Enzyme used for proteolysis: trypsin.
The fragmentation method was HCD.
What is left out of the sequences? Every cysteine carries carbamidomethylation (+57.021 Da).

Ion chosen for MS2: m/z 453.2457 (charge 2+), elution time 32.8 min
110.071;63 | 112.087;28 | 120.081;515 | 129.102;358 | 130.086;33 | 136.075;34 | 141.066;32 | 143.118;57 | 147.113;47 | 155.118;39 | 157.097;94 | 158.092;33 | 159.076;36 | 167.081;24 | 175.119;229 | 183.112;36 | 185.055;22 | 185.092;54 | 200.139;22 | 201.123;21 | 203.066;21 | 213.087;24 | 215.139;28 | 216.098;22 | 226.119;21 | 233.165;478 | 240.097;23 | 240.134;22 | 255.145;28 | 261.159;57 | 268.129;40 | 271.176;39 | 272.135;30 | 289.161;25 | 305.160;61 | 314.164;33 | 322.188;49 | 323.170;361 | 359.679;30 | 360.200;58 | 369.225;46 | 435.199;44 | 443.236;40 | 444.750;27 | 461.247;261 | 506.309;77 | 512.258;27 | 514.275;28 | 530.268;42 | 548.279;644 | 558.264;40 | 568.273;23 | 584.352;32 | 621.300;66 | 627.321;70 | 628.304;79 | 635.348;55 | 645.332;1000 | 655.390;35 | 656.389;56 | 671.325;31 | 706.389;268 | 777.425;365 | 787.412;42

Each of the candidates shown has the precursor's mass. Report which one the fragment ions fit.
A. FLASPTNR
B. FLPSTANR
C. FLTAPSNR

The answer is B. b and y ions matched: 5 for A, 8 for B and 5 for C.

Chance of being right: 0.99
Assigned peaks:
645.332 y6
548.279 y5
120.081 F immonium
233.165 a2
323.170 y6++
461.247 y4
175.119 y1
157.097 PS-CO internal
628.304 y6-NH3
627.321 y6-H2O
360.200 y3
261.159 b2
185.092 PS internal
530.268 y5-H2O
443.236 y4-H2O
314.164 y6-H2O++
158.092 y1-NH3
272.135 y2-NH3
112.087 R-NH3 immonium
289.161 y2
167.081 PS-H2O internal